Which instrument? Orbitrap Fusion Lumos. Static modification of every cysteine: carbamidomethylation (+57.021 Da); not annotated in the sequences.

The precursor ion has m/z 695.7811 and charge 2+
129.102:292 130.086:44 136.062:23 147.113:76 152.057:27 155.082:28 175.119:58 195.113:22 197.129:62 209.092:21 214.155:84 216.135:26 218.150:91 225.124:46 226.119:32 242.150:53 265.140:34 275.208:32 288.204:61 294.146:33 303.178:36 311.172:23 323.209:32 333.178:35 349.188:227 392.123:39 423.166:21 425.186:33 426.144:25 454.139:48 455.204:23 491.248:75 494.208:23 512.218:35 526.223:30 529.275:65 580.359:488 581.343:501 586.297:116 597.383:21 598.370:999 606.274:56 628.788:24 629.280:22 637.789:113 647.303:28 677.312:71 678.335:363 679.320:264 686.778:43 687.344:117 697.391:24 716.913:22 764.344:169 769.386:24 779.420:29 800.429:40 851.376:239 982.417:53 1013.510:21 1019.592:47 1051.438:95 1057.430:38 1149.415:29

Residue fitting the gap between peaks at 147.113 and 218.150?
The gap equals 71.037 and corresponds to alanine (A), which has a residue mass of 71.037.

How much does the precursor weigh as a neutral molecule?
1389.548 Da, where the mass equals 2 times (m/z − 1.00728).

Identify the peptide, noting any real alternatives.
QLS[Phospho]MSSADSADAK (confidence 99%)

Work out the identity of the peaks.
147.113: y1 +K
218.150: y2 +A
333.178: y3 +D
491.248: y5 +SA
606.274: y6 +D
677.312: y7 +A
764.344: y8 +S
851.376: y9 +S
982.417: y10 +M
1149.415: y11 +S[Phospho]
242.150: b2 +QL
129.102: y1-H2O
130.086: y1-NH3
1051.438: y11-H3PO4
526.223: y11-H3PO4++
225.124: b2-NH3
311.172: b3-H3PO4
392.123: b3-NH3
214.155: a2
686.778: precursor-H2O++